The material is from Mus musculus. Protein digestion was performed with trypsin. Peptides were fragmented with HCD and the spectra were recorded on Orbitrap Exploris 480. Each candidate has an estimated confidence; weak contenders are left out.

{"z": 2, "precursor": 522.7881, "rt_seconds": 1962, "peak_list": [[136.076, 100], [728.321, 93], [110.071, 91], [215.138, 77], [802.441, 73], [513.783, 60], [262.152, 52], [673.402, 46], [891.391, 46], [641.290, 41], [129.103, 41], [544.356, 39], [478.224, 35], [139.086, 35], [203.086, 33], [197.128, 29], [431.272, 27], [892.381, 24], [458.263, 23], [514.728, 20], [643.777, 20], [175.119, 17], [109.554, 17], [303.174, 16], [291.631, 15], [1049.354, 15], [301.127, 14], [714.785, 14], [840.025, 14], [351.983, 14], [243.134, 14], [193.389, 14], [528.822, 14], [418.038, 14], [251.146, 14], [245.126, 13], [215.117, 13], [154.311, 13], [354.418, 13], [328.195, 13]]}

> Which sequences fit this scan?
EIEELKQR - 0.99

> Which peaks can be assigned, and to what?
a2 215.14 | y6 802.44 | precursor-H2O²⁺ 513.78 | y5 673.40 | y4 544.36 | y3 431.27 | y7²⁺ 458.26 | y1 175.12 | y2 303.17 | b2 243.13 | y5-H2O²⁺ 328.20